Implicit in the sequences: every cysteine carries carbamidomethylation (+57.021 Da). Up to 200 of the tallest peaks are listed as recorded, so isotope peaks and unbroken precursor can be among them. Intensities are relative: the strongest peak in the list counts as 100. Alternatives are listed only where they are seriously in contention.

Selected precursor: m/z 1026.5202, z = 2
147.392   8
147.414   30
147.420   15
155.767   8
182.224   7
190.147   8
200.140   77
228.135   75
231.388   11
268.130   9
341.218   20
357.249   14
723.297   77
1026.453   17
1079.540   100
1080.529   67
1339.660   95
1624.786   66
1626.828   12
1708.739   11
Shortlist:
1. NILSPSTPYPPYSYDPLK: 90%
Theoretical neutral mass: 2051.0252 Da | Mass error: +0.3 ppm | Share of listed intensity explained: 72% | Backbone bonds with an ion: 6 of 17 | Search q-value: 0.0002 | Source protein: Kinesin-like protein KIF13A isoform X1 (LOC113501815, A0A7E5WDX4) | Protein positions: 628-645 | Species: Trichoplusia ni | Neutral mass: 2051.026 Da
Peak identities:
mz,ion
357.249,y3
1079.540,y9
1339.660,y11
1624.786,y14
228.135,b2
341.218,b3
200.140,a2
723.297,internal PPYSYD

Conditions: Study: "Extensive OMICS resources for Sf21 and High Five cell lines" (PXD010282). Species in the dataset: Spodoptera frugiperda and Trichoplusia ni. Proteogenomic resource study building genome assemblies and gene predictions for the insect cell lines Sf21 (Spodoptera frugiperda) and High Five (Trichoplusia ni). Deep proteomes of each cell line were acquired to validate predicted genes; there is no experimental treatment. Proteolysis was carried out with trypsin. Peaks come from MaxQuant's processed lists, in which most multiply charged fragments are given as 1+.